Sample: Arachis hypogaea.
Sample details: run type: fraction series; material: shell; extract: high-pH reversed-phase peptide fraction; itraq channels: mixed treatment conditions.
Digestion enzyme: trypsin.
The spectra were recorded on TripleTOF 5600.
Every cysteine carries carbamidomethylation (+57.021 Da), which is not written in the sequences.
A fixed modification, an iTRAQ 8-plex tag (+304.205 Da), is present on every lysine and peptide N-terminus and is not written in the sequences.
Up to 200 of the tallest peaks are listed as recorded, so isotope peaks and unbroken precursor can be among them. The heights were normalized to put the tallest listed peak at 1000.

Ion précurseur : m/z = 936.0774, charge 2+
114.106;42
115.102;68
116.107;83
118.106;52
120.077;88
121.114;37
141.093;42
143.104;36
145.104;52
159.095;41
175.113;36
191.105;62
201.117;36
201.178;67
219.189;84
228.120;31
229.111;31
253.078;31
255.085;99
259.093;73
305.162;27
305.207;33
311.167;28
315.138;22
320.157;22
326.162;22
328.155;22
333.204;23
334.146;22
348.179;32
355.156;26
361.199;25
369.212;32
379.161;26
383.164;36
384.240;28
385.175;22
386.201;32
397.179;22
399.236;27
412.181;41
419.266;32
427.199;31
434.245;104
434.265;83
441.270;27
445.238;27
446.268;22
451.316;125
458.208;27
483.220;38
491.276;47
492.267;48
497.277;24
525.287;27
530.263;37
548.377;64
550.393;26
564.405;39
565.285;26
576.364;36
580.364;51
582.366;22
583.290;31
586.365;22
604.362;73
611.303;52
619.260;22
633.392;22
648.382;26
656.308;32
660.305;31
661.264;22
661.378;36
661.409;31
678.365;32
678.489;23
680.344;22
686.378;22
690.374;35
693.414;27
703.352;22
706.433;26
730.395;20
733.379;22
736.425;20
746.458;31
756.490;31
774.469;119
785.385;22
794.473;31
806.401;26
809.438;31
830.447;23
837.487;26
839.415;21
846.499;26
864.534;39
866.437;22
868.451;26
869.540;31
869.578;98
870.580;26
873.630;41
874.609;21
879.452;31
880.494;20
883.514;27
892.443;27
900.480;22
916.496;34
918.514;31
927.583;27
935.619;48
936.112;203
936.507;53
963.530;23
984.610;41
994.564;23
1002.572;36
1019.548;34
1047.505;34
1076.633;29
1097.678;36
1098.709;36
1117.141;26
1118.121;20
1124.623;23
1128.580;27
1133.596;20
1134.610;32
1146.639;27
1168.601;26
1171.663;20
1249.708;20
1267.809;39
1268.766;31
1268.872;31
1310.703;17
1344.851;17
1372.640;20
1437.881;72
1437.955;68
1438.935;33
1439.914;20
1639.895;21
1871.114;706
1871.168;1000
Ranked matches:
- EGIGIIDILNAIVAR - 90%
Theoretical neutral mass: 1870.1195 Da
Intensity explained: 11%
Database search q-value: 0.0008
Fragment assignments: 869.540 y8, 1097.678 y10, 1437.881 y14, 491.276 b2, 604.362 b3, 661.378 b4, 774.469 b5, 1002.572 b7, 576.364 a3, 633.392 a4, 114.106 tag reporter, 115.102 tag reporter, 116.107 tag reporter, 118.106 tag reporter, 121.114 tag reporter